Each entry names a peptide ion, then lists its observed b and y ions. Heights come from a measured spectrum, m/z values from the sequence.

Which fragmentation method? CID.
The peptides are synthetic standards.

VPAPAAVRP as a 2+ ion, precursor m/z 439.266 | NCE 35
197.128 = 202 (b2), 257.161 = 16 (y5(2+)), 268.166 = 242 (b3), 272.172 = 42 (y2), 305.687 = 327 (y6(2+)),
341.206 = 212 (y7(2+)), 365.218 = 76 (b4), 371.240 = 60 (y3), 381.735 = 122 (b8(2+)), 389.732 = 999 (y8(2+)),
436.255 = 3 (b5), 442.277 = 4 (y4), 507.293 = 25 (b6), 513.314 = 73 (y5), 606.361 = 30 (b7),
610.367 = 729 (y6), 681.404 = 329 (y7), 762.462 = 23 (b8), 778.457 = 48 (y8)

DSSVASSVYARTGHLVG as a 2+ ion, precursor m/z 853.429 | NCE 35
288.192 = 10 (y3), 290.098 = 15 (b3), 389.167 = 12 (b4), 425.251 = 11 (y4), 460.204 = 31 (b5),
482.272 = 37 (y5), 487.264 = 9 (y9(2+)), 547.236 = 16 (b6), 580.315 = 36 (y11(2+)), 583.320 = 65 (y6),
623.831 = 39 (y12(2+)), 634.268 = 34 (b7), 641.307 = 24 (b13(2+)), 659.349 = 98 (y13(2+)), 709.837 = 307 (b14(2+)),
733.336 = 36 (b8), 739.421 = 160 (y7), 752.399 = 243 (y15(2+)), 766.379 = 639 (b15(2+)), 795.915 = 214 (y16(2+)),
810.458 = 162 (y8), 815.913 = 999 (b16(2+)), 896.400 = 15 (b9), 967.437 = 20 (b10), 973.521 = 223 (y9),
1072.590 = 57 (y10), 1123.538 = 71 (b11), 1159.622 = 103 (y11), 1224.585 = 37 (b12), 1246.654 = 91 (y12),
1281.607 = 41 (b13), 1317.691 = 79 (y13), 1416.759 = 16 (y14), 1418.666 = 28 (b14), 1503.791 = 2 (y15)

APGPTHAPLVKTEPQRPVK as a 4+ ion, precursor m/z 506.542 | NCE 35
147.113 = 4 (y1), 167.117 = 3 (y4(3+)), 169.097 = 16 (b2), 172.121 = 1 (y3(2+)), 209.803 = 1 (y5(3+)),
226.119 = 16 (b3), 242.154 = 4 (y6(3+)), 246.181 = 2 (y2), 250.171 = 4 (y4(2+)), 281.143 = 36 (b6(2+)),
285.168 = 3 (y7(3+)), 316.661 = 49 (b7(2+)), 318.850 = 4 (y8(3+)), 323.171 = 20 (b4), 343.234 = 13 (y3),
357.210 = 10 (b11(3+)), 361.549 = 17 (y9(3+)), 362.727 = 185 (y6(2+)), 365.188 = 19 (b8(2+)), 390.893 = 9 (b12(3+)),
394.572 = 15 (y10(3+)), 421.730 = 28 (b9(2+)), 424.219 = 18 (b5), 427.248 = 10 (y7(2+)), 432.266 = 12 (y11(3+)),
433.907 = 37 (b13(3+)), 464.617 = 859 (y12(3+)), 466.258 = 42 (b14(3+)), 477.772 = 89 (y8(2+)), 499.335 = 66 (y4),
535.311 = 15 (b11(2+)), 541.819 = 52 (y9(2+)), 560.978 = 70 (b16(3+)), 561.278 = 70 (b6), 567.665 = 25 (y15(3+)),
585.835 = 24 (b12(2+)), 591.354 = 88 (y10(2+)), 600.016 = 194 (y16(3+)), 619.023 = 999 (y17(3+)), 626.351 = 109 (b18(3+)),
627.394 = 21 (y5), 632.315 = 176 (b7), 647.896 = 35 (y11(2+)), 650.356 = 78 (b13(2+)), 651.374 = 327 (y18(3+)),
696.422 = 306 (y12(2+)), 724.446 = 38 (y6), 731.941 = 30 (y13(2+)), 840.963 = 2 (b16(2+)), 842.452 = 11 (b9),
850.994 = 8 (y15(2+)), 853.489 = 9 (y7), 899.520 = 1 (y16(2+)), 941.520 = 20 (b10), 954.537 = 7 (y8),
1181.700 = 1 (y10)

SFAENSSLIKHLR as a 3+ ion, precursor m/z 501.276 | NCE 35
175.119 = 22 (y1), 213.135 = 20 (y3(2+)), 235.108 = 684 (b2), 277.182 = 13 (y4(2+)), 288.203 = 39 (y2),
306.145 = 120 (b3), 333.724 = 14 (y5(2+)), 390.266 = 16 (y6(2+)), 425.262 = 53 (y3), 433.782 = 94 (y7(2+)),
435.187 = 121 (b4), 477.298 = 77 (y8(2+)), 534.320 = 265 (y9(2+)), 539.282 = 9 (b10(2+)), 549.230 = 13 (b5),
553.357 = 15 (y4), 598.841 = 999 (y10(2+)), 607.812 = 9 (b11(2+)), 664.354 = 16 (b12(2+)), 666.441 = 19 (y5),
707.894 = 83 (y12(2+)), 723.294 = 7 (b7), 779.525 = 4 (y6), 836.378 = 3 (b8), 866.557 = 3 (y7),
949.463 = 4 (b9), 953.589 = 1 (y8), 1067.632 = 1 (y9), 1077.557 = 1 (b10)

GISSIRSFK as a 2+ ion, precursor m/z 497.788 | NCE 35
147.113 = 39 (y1), 171.113 = 99 (b2), 258.145 = 55 (b3), 269.161 = 2 (y4(2+)), 294.181 = 22 (y2),
325.703 = 9 (y5(2+)), 345.177 = 15 (b4), 351.201 = 5 (b7(2+)), 369.219 = 121 (y6(2+)), 381.213 = 73 (y3),
412.735 = 999 (y7(2+)), 424.735 = 24 (b8(2+)), 458.261 = 14 (b5), 469.277 = 224 (y8(2+)), 537.314 = 118 (y4),
614.362 = 71 (b6), 650.398 = 222 (y5), 701.394 = 38 (b7), 737.430 = 239 (y6), 824.462 = 678 (y7),
848.462 = 282 (b8), 937.547 = 1 (y8)

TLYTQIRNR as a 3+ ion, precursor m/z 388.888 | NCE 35
175.119 = 2 (y1), 215.139 = 96 (b2), 223.135 = 1 (y3(2+)), 279.677 = 2 (y4(2+)), 289.162 = 1 (y2),
343.706 = 3 (y5(2+)), 378.202 = 6 (b3), 394.230 = 5 (y6(2+)), 445.263 = 1 (y3), 475.762 = 999 (y7(2+)),
479.250 = 1 (b4), 495.772 = 1 (b8(2+)), 532.304 = 27 (y8(2+)), 558.347 = 1 (y4), 607.309 = 1 (b5),
876.494 = 1 (b7)

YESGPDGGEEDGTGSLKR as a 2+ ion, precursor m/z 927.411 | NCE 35
293.113 = 16 (b2), 303.214 = 18 (y2), 380.145 = 20 (b3), 416.298 = 25 (y3), 437.167 = 12 (b4),
481.749 = 2 (y9(2+)), 503.330 = 29 (y4), 534.219 = 4 (b5), 546.270 = 4 (y10(2+)), 560.352 = 87 (y5),
574.781 = 11 (y11(2+)), 603.291 = 174 (y12(2+)), 649.246 = 211 (b6), 660.805 = 22 (y13(2+)), 661.399 = 56 (y6),
706.268 = 21 (b7), 709.331 = 234 (y14(2+)), 718.421 = 913 (y7), 737.842 = 325 (y15(2+)), 763.289 = 61 (b8),
781.358 = 999 (y16(2+)), 833.448 = 187 (y8), 840.355 = 6 (b17(2+)), 845.879 = 64 (y17(2+)), 892.332 = 56 (b9),
962.490 = 194 (y9), 1021.375 = 47 (b10), 1091.533 = 71 (y10), 1136.401 = 351 (b11), 1148.554 = 127 (y11),
1193.423 = 7 (b12), 1205.576 = 974 (y12), 1294.471 = 14 (b13), 1320.603 = 57 (y13), 1351.492 = 10 (b14),
1417.655 = 75 (y14), 1438.524 = 6 (b15), 1474.677 = 34 (y15), 1551.608 = 14 (b16), 1561.709 = 43 (y16),
1679.703 = 45 (b17)

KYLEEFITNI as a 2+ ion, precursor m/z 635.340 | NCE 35
246.145 = 215 (y2), 292.166 = 17 (b2), 332.171 = 11 (b5(2+)), 347.193 = 502 (y3), 405.250 = 139 (b3),
460.277 = 237 (y4), 462.247 = 85 (b7(2+)), 512.771 = 91 (b8(2+)), 534.292 = 209 (b4), 569.793 = 866 (b9(2+)),
607.345 = 308 (y5), 663.335 = 320 (b5), 736.388 = 95 (y6), 810.403 = 292 (b6), 865.430 = 76 (y7),
923.487 = 999 (b7), 978.514 = 23 (y8), 1024.535 = 434 (b8), 1138.578 = 171 (b9), 1141.578 = 68 (y9)

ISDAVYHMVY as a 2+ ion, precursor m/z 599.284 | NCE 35
182.081 = 187 (y1), 201.123 = 44 (b2), 281.150 = 31 (y2), 316.150 = 46 (b3), 387.187 = 53 (b4),
393.693 = 17 (b7(2+)), 406.194 = 2 (y6(2+)), 412.190 = 18 (y3), 459.213 = 109 (b8(2+)), 486.256 = 189 (b5),
508.747 = 542 (b9(2+)), 542.742 = 9 (y9(2+)), 549.249 = 96 (y4), 649.319 = 36 (b6), 712.312 = 320 (y5),
786.378 = 74 (b7), 811.381 = 126 (y6), 882.418 = 63 (y7), 917.419 = 199 (b8), 997.445 = 180 (y8),
1016.487 = 999 (b9), 1084.477 = 69 (y9)

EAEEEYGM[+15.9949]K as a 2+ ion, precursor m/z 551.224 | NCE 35
201.087 = 75 (b2), 294.148 = 86 (y2), 322.141 = 23 (y5(2+)), 330.130 = 51 (b3), 351.170 = 862 (y3),
386.663 = 69 (y6(2+)), 451.184 = 202 (y7(2+)), 459.172 = 61 (b4), 514.233 = 999 (y4), 588.215 = 56 (b5),
643.276 = 678 (y5), 751.278 = 36 (b6), 772.318 = 538 (y6), 808.300 = 14 (b7), 901.361 = 193 (y7),
955.335 = 405 (b8), 972.398 = 126 (y8)

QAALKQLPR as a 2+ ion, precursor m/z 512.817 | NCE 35
175.119 = 575 (y1), 200.103 = 219 (b2), 257.161 = 81 (y4(2+)), 271.140 = 241 (b3), 272.172 = 708 (y2),
321.208 = 117 (y5(2+)), 377.235 = 358 (b7(2+)), 377.750 = 358 (y6(2+)), 384.224 = 409 (b4), 385.256 = 589 (y3),
413.269 = 926 (y7(2+)), 425.761 = 342 (b8(2+)), 512.319 = 9 (b5), 640.378 = 131 (b6), 641.409 = 999 (y5),
753.462 = 164 (b7), 754.493 = 593 (y6), 825.531 = 516 (y7), 850.515 = 228 (b8), 896.568 = 296 (y8)